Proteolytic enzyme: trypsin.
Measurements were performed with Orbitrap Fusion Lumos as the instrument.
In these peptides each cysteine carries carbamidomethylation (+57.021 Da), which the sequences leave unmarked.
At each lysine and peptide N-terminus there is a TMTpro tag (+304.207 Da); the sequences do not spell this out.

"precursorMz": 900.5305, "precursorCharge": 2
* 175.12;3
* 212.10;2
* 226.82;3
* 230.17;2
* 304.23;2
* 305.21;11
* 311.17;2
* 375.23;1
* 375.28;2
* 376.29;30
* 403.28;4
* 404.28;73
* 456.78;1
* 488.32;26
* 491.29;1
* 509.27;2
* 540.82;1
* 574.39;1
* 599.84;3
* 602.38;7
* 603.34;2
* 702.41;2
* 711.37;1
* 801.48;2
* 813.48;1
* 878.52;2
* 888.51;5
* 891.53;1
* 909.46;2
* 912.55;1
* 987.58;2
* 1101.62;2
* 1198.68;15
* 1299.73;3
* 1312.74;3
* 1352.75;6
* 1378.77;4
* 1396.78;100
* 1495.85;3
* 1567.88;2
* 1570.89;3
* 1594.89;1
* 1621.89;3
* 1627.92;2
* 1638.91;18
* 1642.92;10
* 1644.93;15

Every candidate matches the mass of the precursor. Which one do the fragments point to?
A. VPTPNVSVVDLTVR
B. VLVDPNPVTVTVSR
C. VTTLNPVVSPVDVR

A: VPTPNVSVVDLTVR. In terms of matched b and y ions, the counts are 18 for A, 3 for B and 3 for C.

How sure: 0.99
Labelled peaks: {"y_1": 175.12, "int. PN": 212.10, "whole tag": 305.21, "int. PNV": 311.17, "y_3": 375.23, "a_1": 376.29, "b_1": 404.28, "y_4": 488.32, "int. PTPNV": 509.27, "a_3": 574.39, "y_11(2+)": 599.84, "b_3": 602.38, "y_5": 603.34, "y_6": 702.41, "y_7": 801.48, "b_5": 813.48, "y_8": 888.51, "parent-H2O(2+)": 891.53, "b_6": 912.55, "y_9": 987.58, "y_10": 1101.62, "y_11": 1198.68, "y_12": 1299.73, "b_10": 1312.74, "y_13-H2O": 1378.77, "y_13": 1396.78}